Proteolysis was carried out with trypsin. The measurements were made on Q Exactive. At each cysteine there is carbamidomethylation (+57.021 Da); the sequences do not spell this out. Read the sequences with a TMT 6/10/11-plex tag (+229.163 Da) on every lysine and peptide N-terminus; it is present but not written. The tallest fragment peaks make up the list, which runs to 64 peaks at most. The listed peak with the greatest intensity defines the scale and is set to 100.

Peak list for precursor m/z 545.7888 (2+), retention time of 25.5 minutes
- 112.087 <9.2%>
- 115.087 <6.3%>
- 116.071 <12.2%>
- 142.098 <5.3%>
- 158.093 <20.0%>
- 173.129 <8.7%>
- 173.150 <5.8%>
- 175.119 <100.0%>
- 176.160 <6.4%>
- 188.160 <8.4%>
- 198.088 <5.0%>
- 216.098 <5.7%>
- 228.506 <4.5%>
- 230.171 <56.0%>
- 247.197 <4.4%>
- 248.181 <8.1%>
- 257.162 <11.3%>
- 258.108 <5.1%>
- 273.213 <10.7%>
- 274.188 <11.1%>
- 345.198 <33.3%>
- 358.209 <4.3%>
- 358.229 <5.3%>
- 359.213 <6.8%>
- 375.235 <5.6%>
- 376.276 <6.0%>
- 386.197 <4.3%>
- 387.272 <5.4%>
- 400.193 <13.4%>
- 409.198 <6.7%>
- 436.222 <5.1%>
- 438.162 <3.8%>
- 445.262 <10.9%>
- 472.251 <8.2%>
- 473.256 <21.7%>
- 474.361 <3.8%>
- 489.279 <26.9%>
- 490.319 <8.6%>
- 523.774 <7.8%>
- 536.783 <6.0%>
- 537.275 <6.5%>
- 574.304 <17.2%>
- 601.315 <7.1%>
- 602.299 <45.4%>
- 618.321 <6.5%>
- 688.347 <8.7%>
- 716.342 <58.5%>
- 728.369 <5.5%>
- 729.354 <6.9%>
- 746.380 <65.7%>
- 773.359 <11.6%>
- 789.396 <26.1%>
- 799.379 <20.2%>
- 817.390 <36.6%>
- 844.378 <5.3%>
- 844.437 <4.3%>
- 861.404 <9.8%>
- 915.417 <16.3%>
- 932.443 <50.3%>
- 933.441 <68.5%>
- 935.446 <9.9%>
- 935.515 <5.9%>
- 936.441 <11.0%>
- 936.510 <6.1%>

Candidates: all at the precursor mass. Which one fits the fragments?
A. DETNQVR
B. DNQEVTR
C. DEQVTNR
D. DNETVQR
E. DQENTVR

Result: E, DQENTVR. b and y ions matched to peaks: 5 for A, 5 for B, 5 for C, 3 for D and 11 for E.

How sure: 99%
Fragment assignments: 112.09 (immonium R-NH3), 158.09 (y1-NH3), 175.12 (y1), 198.09 (int(NT-H2O)), 216.10 (int(NT)), 230.17 (tag ion), 257.16 (y2-NH3), 258.11 (int(QE)), 274.19 (y2), 345.20 (b1), 358.21 (y3-NH3), 375.24 (y3), 445.26 (a2), 472.25 (y4-NH3), 473.26 (b2), 489.28 (y4), 536.78 (prec-H2O++), 537.28 (prec-NH3++), 574.30 (a3), 602.30 (b3), 618.32 (y5), 688.35 (a4), 716.34 (b4), 728.37 (y6-H2O), 729.35 (y6-NH3), 746.38 (y6), 789.40 (a5), 799.38 (b5-H2O), 817.39 (b5)